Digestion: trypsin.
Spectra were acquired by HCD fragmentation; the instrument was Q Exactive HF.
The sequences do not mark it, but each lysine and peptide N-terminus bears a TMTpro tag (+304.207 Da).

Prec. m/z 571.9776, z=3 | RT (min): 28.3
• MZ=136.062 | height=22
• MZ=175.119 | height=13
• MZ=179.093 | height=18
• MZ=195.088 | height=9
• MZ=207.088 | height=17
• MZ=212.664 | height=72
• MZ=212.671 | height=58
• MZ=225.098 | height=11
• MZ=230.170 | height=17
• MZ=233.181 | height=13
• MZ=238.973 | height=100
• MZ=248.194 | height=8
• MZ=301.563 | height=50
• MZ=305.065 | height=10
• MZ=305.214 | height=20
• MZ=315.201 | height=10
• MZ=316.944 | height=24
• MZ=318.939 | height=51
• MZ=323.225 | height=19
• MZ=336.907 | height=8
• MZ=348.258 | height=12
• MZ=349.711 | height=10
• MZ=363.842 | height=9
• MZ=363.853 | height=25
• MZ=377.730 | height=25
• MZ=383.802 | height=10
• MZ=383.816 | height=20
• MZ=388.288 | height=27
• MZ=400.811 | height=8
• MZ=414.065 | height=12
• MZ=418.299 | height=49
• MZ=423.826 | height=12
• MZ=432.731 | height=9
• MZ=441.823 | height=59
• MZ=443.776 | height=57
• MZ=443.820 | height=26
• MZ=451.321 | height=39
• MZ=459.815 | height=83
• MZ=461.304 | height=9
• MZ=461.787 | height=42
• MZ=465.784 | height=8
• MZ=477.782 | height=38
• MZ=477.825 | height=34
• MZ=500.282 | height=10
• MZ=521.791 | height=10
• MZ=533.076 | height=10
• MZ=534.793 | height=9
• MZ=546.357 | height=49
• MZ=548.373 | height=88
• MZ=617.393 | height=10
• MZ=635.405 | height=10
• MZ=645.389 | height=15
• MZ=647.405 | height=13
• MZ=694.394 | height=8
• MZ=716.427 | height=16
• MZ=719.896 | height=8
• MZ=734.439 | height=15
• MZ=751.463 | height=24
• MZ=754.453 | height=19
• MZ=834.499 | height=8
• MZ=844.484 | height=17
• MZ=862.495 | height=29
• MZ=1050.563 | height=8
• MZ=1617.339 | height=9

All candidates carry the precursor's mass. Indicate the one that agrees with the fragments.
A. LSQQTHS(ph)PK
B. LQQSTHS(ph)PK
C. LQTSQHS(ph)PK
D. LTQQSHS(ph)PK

C

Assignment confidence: 99%
Peak annotations: cleaved tag = 305.214 | y(4)-H3PO4++ = 377.730 | b(1)+ = 418.299 | y(1)+ = 451.321 | b(6)++ = 500.282 | b(7)-H3PO4++ = 534.793 | b(2)+ = 546.357 | y(2)+ = 548.373 | y(3)-H3PO4+ = 617.393 | b(3)+ = 647.405 | b(4)-H2O+ = 716.427 | b(4)+ = 734.439 | y(4)-H3PO4+ = 754.453 | a(5)+ = 834.499 | b(5)-H2O+ = 844.484 | b(5)+ = 862.495